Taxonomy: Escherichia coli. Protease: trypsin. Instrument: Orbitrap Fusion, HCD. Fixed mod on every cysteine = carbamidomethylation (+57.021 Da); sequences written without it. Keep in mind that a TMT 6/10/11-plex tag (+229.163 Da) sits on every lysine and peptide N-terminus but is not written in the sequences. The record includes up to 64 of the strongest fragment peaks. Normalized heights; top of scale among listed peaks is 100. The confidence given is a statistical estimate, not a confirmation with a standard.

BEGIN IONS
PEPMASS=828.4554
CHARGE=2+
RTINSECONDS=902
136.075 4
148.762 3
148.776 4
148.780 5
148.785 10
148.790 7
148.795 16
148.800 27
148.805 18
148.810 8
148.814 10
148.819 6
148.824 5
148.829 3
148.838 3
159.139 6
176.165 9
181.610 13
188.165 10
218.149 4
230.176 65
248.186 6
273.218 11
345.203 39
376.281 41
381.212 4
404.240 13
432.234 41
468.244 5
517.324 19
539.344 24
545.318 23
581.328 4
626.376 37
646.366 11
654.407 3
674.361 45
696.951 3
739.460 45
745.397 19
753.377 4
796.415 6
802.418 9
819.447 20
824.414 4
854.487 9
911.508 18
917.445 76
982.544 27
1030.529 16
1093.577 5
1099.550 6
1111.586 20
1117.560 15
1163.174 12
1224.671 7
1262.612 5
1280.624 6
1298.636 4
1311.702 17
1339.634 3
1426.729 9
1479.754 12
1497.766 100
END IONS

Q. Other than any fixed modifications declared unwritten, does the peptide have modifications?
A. None to report.

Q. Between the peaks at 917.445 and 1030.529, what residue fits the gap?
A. The gap amounts to 113.084; the matching residue is leucine or isoleucine (L/I) at residue mass 113.084.

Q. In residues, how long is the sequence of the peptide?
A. Peptide length = 11 residues.

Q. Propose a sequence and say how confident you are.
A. DSIEAGDISYK
Reliability: 99%

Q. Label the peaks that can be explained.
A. {"imm. Y": 136.075, "b1": 345.203, "y1": 376.281, "a2": 404.240, "b2": 432.234, "a3": 517.324, "y2": 539.344, "b3": 545.318, "y3": 626.376, "a4": 646.366, "b4": 674.361, "y4": 739.460, "b5": 745.397, "b6": 802.418, "prec-H2O 2+": 819.447, "y5": 854.487, "y6": 911.508, "b7": 917.445, "y7": 982.544, "b8": 1030.529, "y8-H2O": 1093.577, "b9-H2O": 1099.550, "y8": 1111.586, "b9": 1117.560, "y9": 1224.671, "b10-H2O": 1262.612, "b10": 1280.624, "y10": 1311.702}